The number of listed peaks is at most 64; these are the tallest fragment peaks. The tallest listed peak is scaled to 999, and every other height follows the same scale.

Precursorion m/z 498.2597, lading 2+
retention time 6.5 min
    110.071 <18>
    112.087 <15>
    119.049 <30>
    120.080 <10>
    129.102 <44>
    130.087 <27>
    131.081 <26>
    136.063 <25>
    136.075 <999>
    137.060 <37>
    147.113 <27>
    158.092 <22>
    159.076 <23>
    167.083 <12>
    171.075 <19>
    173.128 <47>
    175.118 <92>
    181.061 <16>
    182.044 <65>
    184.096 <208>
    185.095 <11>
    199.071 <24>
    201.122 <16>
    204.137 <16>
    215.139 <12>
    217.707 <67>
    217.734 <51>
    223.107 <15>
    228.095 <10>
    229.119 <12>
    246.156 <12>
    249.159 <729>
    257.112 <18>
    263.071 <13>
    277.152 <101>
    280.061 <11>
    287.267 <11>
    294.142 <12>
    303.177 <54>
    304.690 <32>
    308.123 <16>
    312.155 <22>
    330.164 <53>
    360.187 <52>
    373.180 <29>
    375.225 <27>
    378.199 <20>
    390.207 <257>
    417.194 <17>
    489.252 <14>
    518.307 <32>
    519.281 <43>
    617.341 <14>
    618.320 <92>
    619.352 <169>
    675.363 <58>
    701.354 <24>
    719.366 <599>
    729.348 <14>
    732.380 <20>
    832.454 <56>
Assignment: YITK(+100.02)SGAR, 99%
PTMs: succinylation on K4
Molecular formula: C43H70N12O15
Monoisotopic mass: 994.5084 Da
Backbone bonds with an ion: 7 of 7
Precursor neutral mass: 994.505 Da
Order not shown by the fragments: none
Peak identities:
R-NH3 immonium	112.09
Y immonium	136.08
y1-NH3	158.09
y1	175.12
internal IT	215.14
y2	246.16
a2	249.16
b2	277.15
y3	303.18
internal TK(+100.02)-H2O	312.16
internal TK(+100.02)	330.16
y6++	360.19
y4-NH3	373.18
b3	378.20
y4	390.21
internal TK(+100.02)S	417.19
parent-H2O++	489.25
y5	618.32
y6-H2O	701.35
y6	719.37
y7	832.45

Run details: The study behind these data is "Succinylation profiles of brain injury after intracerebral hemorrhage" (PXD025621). Species sampled: Mus musculus. Proteolysis: trypsin. Recorded with HCD fragmentation (instrument: Q Exactive HF).